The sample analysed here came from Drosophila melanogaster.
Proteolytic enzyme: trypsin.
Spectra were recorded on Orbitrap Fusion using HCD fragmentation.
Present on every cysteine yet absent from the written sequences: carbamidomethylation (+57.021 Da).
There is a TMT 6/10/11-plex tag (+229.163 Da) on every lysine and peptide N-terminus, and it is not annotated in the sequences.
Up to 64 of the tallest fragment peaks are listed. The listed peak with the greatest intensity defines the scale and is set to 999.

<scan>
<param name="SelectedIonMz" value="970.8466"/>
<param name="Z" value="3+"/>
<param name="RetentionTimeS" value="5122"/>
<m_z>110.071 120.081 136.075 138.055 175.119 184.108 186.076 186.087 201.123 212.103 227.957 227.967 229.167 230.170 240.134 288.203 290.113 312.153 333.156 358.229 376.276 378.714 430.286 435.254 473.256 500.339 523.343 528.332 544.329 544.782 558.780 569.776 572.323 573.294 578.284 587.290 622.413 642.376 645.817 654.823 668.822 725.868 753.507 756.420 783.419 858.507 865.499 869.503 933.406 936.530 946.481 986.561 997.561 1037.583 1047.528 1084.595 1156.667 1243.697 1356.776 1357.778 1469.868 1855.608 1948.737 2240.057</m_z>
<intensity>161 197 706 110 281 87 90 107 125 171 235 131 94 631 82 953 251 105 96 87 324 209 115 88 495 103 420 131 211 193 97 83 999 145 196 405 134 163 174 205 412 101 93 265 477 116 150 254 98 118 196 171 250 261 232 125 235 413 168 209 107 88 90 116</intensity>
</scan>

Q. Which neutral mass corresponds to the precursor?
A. The expression (m/z − 1.00728) × 3 evaluates to 2909.518 Da.

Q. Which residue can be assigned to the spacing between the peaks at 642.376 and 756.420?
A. Subtraction gives 114.044, which matches the residue mass of asparagine (N) (114.043).

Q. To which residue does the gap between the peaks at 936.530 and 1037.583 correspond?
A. The residue matching the gap of 101.053 is threonine (T), residue mass 101.048.

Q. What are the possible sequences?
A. QGLNNLQSTAQGFGDITAENVFK - 0.99

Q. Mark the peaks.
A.
376.28	y(1)
523.34	y(2)
622.41	y(3)
865.50	y(5)
936.53	y(6)
1037.58	y(7)
358.23	b(1)
528.33	b(3)
642.38	b(4)
756.42	b(5)
869.50	b(6)
997.56	b(7)
1084.60	b(8)
500.34	a(3)
333.16	QGF internal
120.08	Imm-F
230.17	cleaved tag

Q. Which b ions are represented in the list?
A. b1, b3, b4, b5, b6, b7 and b8.

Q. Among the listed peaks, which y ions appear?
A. y1, y2, y3, y5, y6 and y7.